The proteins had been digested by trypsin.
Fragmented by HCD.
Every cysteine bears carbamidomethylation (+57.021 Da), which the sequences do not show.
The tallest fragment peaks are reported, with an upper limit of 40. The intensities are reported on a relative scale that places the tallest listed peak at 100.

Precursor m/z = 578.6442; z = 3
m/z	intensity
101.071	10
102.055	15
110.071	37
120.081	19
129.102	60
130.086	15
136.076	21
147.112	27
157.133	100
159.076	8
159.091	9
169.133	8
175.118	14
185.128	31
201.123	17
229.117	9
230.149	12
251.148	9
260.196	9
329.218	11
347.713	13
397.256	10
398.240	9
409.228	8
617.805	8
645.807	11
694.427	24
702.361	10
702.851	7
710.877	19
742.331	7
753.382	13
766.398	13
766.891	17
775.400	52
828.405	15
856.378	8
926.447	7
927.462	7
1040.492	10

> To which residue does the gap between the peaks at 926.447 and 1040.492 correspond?
The gap is 114.045, which matches asparagine (N), residue mass 114.043.

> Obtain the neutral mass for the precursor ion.
1732.911 Da, from (m/z − 1.00728) × 3.

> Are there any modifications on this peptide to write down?
The answer is no.

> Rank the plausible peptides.
ALETREPENPSLHLK, very strong, 99%

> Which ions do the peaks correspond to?
157.133: a2
129.102: y1-H2O
775.400: y13++
110.071: immonium H
185.128: b2
147.112: y1
694.427: y6
710.877: y12++
201.123: int. SL
766.891: y13-NH3++
130.086: y1-NH3
102.055: immonium E
766.398: y13-H2O++
347.713: y6++
397.256: y3
702.361: y12-NH3++
1040.492: b9
260.196: y2
251.148: int. LH
926.447: b8